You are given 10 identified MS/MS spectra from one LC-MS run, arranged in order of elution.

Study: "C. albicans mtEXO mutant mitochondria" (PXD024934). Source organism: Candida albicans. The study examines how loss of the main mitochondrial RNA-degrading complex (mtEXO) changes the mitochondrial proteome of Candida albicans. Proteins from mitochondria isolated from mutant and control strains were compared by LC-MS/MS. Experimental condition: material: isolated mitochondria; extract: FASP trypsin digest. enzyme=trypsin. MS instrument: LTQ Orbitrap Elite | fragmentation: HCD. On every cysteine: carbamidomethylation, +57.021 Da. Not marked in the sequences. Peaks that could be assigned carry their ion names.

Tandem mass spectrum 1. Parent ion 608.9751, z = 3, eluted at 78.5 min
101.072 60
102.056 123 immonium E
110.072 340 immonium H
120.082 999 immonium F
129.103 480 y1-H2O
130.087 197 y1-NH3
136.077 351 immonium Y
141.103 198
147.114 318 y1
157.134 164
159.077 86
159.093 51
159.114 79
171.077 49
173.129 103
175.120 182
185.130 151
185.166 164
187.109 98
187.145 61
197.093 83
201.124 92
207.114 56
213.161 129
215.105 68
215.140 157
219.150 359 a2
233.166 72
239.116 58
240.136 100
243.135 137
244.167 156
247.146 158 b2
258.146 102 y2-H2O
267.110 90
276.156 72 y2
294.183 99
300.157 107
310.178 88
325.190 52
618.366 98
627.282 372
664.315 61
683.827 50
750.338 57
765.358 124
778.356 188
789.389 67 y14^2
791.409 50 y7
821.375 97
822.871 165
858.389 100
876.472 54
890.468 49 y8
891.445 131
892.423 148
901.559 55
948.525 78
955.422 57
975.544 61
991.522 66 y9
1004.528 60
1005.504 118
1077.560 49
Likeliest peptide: VFAYTNHTVMAEALEK picked at isotope +1
Est. probability: 90%
Next best: -

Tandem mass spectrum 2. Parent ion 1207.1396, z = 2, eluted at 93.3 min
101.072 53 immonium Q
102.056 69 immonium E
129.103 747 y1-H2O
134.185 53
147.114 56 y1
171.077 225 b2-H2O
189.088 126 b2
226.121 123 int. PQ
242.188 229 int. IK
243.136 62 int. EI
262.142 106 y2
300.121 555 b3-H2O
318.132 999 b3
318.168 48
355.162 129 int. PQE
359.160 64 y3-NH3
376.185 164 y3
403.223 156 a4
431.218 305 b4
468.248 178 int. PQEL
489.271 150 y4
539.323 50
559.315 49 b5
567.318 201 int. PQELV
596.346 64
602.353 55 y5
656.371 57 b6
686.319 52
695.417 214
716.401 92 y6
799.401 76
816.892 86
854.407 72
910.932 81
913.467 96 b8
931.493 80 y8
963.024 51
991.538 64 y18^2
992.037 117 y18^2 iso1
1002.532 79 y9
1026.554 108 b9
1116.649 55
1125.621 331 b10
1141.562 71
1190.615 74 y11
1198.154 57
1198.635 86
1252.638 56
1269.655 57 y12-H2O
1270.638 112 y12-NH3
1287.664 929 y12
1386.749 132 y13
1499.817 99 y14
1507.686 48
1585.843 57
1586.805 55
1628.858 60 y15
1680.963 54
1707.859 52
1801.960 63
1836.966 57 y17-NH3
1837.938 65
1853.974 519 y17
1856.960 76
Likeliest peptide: STEIKPQELVPSTASQNLLNDK picked at isotope +1
Est. probability: 99%
Next best: -

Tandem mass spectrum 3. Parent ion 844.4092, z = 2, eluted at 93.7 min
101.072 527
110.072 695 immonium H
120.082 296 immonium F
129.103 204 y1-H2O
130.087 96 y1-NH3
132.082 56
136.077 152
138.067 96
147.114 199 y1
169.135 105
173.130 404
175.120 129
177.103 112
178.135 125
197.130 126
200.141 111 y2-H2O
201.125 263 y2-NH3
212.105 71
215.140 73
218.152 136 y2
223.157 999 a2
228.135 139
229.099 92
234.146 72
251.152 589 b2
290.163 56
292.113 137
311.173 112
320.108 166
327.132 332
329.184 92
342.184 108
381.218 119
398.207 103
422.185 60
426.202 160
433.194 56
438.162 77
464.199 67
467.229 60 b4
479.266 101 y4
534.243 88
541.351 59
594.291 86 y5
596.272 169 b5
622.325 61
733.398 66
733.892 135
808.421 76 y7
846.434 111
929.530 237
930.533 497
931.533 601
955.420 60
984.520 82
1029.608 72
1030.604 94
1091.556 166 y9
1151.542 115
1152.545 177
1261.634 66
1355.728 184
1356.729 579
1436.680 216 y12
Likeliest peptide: HISEEPWTLDNFAK picked at isotope +1
Est. probability: 90%
Next best: -

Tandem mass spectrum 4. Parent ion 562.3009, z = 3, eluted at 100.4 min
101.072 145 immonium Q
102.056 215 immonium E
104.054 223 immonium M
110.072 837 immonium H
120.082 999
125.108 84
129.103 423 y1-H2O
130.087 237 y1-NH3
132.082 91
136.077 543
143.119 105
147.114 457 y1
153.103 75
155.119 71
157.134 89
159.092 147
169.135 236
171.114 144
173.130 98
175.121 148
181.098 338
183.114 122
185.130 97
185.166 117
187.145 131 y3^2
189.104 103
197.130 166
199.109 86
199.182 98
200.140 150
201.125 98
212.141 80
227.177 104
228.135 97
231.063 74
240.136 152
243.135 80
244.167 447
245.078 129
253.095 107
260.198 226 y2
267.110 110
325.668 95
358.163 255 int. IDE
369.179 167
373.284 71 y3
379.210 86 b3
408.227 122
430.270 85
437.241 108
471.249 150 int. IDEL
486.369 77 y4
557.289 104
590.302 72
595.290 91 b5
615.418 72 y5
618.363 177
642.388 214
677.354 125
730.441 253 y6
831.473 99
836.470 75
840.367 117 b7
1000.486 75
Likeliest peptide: LQHESMNIDELLIK picked at isotope +2
Est. probability: 99%
Next best: -

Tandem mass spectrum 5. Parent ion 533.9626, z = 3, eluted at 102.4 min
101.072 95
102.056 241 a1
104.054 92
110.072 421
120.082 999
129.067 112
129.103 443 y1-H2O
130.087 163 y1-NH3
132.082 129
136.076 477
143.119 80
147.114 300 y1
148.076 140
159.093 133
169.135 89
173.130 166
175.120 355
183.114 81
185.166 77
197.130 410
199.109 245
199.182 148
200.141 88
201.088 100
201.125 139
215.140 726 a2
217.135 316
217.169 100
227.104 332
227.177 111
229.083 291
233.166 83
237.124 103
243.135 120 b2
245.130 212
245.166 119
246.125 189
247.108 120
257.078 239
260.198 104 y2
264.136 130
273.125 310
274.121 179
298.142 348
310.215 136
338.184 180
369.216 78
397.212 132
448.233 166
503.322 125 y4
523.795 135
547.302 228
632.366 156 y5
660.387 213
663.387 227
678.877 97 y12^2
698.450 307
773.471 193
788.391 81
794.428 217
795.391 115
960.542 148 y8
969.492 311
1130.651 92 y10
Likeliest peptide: ELPEAVTNLEDKLK picked at isotope +1
Est. probability: 95%
Next best: -

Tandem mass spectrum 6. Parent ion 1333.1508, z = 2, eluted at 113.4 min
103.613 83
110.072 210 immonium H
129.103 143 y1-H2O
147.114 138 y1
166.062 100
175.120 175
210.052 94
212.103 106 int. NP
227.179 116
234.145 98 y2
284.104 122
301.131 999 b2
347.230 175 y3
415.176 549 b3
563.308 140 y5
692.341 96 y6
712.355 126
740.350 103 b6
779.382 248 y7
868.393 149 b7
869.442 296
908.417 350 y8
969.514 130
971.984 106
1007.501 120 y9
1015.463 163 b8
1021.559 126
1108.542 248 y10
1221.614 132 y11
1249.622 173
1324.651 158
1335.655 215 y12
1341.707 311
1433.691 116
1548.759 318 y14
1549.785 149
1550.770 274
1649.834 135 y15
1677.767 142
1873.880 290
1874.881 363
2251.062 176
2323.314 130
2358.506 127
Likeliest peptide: YHNPDIQFTVNNITVESESELSK picked at isotope +1
Est. probability: 98%
Next best: -

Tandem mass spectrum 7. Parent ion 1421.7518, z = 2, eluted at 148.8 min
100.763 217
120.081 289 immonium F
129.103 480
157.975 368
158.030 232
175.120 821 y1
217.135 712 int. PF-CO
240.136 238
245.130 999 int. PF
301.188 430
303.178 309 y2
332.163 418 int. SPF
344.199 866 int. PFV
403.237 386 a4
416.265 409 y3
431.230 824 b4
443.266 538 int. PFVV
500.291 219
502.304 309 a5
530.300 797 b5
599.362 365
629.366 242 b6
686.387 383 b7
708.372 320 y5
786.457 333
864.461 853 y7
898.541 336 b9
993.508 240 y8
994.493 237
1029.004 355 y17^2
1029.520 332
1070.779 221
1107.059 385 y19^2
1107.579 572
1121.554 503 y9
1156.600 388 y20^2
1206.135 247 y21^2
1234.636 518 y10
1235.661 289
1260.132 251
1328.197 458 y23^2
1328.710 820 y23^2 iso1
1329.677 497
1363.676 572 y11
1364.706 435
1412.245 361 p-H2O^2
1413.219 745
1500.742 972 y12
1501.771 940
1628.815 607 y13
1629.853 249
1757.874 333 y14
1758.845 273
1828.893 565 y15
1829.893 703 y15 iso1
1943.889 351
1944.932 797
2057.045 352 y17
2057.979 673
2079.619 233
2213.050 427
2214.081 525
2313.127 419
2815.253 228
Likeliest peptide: VSPFVVGVIDAEKHELQEGVYELQR picked at isotope +1
Est. probability: 99%
Next best: -

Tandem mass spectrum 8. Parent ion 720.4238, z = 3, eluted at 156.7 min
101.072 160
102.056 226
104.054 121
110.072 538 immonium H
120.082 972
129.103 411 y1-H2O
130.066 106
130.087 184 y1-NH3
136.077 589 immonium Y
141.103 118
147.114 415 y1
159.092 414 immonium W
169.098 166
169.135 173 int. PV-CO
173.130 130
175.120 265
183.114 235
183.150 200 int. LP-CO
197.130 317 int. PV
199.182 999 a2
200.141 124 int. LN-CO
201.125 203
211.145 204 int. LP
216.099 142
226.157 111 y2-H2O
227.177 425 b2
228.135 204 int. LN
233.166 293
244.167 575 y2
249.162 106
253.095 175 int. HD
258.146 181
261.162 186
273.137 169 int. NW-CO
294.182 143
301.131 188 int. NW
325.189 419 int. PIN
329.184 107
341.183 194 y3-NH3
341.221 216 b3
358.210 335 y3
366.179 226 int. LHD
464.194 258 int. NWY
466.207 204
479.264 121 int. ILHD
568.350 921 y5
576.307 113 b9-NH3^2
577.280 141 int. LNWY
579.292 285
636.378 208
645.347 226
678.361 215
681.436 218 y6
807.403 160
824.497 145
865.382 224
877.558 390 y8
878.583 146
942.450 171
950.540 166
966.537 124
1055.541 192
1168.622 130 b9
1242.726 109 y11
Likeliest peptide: ILNWYILHDLPVIPINPK picked at isotope +1
Est. probability: 99%
Next best: -

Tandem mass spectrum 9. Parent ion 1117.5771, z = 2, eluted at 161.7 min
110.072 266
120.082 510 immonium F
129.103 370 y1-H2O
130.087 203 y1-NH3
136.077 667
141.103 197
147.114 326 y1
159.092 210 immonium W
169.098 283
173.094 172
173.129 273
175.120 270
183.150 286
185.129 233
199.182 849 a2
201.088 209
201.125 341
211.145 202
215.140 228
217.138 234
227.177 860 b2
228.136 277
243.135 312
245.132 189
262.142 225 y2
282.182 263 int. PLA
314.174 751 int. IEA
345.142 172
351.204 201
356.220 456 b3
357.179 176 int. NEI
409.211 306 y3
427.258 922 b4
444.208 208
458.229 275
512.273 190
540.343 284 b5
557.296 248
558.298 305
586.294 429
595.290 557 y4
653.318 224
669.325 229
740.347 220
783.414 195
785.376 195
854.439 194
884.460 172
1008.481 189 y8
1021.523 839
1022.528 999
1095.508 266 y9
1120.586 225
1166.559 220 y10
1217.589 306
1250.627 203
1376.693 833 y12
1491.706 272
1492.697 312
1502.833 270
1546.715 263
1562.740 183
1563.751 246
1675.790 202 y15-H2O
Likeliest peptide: LIEALMADPLASGNEIWFDK picked at isotope +1
Est. probability: 99%
Next best: -

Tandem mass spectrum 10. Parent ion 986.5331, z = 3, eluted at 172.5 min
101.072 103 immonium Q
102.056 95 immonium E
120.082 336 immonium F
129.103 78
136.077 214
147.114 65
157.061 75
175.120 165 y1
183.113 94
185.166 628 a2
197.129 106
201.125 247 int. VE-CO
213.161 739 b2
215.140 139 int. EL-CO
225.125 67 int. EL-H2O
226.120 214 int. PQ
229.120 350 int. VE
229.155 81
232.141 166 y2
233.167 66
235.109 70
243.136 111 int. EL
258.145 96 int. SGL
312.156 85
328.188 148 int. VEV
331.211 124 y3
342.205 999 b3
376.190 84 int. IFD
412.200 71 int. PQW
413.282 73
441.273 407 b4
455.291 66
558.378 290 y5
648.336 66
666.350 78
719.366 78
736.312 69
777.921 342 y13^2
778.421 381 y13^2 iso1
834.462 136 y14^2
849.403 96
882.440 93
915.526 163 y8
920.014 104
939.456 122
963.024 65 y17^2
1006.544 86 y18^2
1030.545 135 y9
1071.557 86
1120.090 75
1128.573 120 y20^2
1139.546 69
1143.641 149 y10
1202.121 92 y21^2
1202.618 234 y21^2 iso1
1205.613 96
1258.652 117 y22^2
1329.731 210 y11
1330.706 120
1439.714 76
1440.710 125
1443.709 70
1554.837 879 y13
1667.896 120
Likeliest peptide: IVEVIFDESSGLLPQWLDELDKVVGR picked at isotope +1
Est. probability: 99%
Next best: -